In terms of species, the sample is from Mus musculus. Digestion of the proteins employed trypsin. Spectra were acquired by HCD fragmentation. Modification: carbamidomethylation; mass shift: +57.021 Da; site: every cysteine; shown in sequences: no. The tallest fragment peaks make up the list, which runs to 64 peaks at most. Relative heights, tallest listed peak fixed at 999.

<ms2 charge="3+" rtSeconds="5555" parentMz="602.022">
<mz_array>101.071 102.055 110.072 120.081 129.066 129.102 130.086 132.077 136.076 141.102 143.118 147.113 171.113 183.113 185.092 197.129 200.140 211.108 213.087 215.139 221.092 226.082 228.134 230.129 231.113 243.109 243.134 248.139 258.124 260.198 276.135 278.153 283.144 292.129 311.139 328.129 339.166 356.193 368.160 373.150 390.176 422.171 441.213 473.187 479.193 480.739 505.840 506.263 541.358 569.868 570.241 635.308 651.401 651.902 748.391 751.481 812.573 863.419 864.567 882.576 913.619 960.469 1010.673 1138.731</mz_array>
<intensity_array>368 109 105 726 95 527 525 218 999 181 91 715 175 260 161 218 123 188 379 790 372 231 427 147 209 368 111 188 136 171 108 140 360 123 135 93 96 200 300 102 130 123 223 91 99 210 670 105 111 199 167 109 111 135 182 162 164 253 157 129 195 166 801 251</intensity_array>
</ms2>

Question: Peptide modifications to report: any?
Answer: Nope.

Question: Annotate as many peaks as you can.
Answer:
- 101.071: imm. Q
- 120.081: imm. F
- 129.066: internal GA
- 129.102: y1-H2O+
- 130.086: y1-NH3+
- 136.076: imm. Y
- 143.118: internal AV-CO
- 147.113: y1+
- 171.113: internal AV
- 200.140: a2+
- 211.108: b2-NH3+
- 221.092: internal YG
- 228.134: b2+
- 243.109: internal NQ
- 248.139: internal QF-CO
- 260.198: y2+
- 276.135: internal QF
- 283.144: internal FY-CO
- 292.129: internal YGA
- 311.139: internal FY
- 339.166: b3-NH3+
- 356.193: b3+
- 368.160: internal FYG
- 390.176: internal NQF
- 505.840: y9++
- 541.358: y10++
- 569.868: y11++
- 651.401: y12++
- 651.902: y12++ iso1
- 812.573: y7+
- 913.619: y8+
- 1010.673: y9+
- 1138.731: y11+

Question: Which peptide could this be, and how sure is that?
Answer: INQFYGAPTAVRLLLK
Certainty: confident, 99%
Looks chimeric with: ELPDLEDLMK (2+), giving b2+ 243.134, y2+ 278.153, y4+ 506.263, y5+ 635.308, y6+ 748.391, y7+ 863.419, y8+ 960.469